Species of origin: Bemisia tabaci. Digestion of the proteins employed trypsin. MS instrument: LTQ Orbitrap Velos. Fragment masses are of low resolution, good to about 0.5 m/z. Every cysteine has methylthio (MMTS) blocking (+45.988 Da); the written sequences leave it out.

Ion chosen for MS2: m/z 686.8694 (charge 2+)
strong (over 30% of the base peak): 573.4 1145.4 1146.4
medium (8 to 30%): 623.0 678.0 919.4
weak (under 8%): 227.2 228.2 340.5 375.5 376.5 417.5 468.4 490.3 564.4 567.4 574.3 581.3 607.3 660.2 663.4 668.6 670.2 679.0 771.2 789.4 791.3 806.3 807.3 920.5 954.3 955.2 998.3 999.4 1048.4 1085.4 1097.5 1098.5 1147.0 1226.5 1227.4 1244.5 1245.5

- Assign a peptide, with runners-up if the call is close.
  KVPELQSTDVEK, probability 99%

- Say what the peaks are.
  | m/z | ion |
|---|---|
| 573.4 | y10++ |
| 1145.4 | y10 |
| 1146.4 | y10 isotope |
| 623.0 | y11++ |
| 919.4 | y8 |
| 998.3 | b9 |
| 1244.5 | y11 |
| 228.2 | b2 |
| 564.4 | y10-H2O++ |
| 920.5 | y8 isotope |
| 999.4 | b9 isotope |
| 1048.4 | y9 |
| 806.3 | y7 |
| 1097.5 | b10 |
| 1245.5 | y11 isotope |
| 789.4 | y7-NH3 |
| 1098.5 | b10 isotope |
| 807.3 | y7 isotope |

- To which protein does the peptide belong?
  SP33.23 (A0A7S5HGA9), residues 216 to 227.

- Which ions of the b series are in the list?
  b2, b9 and b10.

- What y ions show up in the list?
  y7, y8, y9, y10 and y11.

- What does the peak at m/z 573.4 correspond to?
  For m/z 573.4, the assignment is y10++: the last 10 residues (PELQSTDVEK), charge 2+.